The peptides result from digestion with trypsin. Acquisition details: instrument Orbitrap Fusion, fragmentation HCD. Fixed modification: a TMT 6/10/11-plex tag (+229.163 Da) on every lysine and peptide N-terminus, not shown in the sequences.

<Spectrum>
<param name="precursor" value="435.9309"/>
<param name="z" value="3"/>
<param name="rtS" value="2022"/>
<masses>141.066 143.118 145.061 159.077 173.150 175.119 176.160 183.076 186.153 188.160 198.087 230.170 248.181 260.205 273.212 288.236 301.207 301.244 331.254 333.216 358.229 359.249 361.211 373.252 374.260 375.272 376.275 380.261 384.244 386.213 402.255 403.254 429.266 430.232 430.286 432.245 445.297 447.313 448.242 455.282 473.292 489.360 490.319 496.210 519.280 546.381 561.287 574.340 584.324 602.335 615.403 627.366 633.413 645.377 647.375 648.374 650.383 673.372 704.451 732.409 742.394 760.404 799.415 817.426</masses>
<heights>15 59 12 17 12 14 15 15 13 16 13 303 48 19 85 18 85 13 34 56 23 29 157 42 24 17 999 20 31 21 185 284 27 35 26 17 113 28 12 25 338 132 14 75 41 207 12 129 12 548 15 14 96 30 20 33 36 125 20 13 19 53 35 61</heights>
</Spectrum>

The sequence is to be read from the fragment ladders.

In neutral form, the 3+ precursor at m/z 435.9309 has a mass of 1304.771 Da.

The y series goes from the C-terminus, and its starting value is water plus a proton (19.018):
y1 376.275: +357.257 = K(+229.16)
y2 489.360: +113.085 = L/I
y3 546.381: +57.021 = G
y4 633.413: +87.032 = S
y5 704.451: +71.038 = A
Remaining mass between the last y ion and MH+: 601.33 = tentatively W + W, after taking off the terminal +229.16

b series, read from the N-terminus, starting from a proton (1.007):
b1 301.207: +300.200 = A with the terminal +229.16
b2 402.255: +101.048 = T
b3 473.292: +71.037 = A
b4 602.335: +129.043 = E
b5 673.372: +71.037 = A
b6 760.404: +87.032 = S
b7 817.426: +57.022 = G
Subtract the last b ion from the whole peptide (MH+, less water): 470.34 = perhaps K(+229.16) + L/I (order unknown)

The spectrum matches ATAEASGIK, whose calculated mass is 1304.771 Da. These steps cannot tell L from I.

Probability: 99%
Interpreted peaks: 141.066 [int(AS-H2O)], 145.061 [int(SG)], 159.077 [int(AS)], 230.170 [intact tag], 273.212 [a1+], 301.207 [b1+], 359.249 [y1-NH3+], 374.260 [a2+], 376.275 [y1+], 384.244 [b2-H2O+], 402.255 [b2+], 445.297 [a3+], 455.282 [b3-H2O+], 473.292 [b3+], 489.360 [y2+], 546.381 [y3+], 574.340 [a4+], 584.324 [b4-H2O+], 602.335 [b4+], 615.403 [y4-H2O+], 633.413 [y4+], 645.377 [a5+], 673.372 [b5+], 704.451 [y5+], 732.409 [a6+], 742.394 [b6-H2O+], 760.404 [b6+], 799.415 [b7-H2O+], 817.426 [b7+]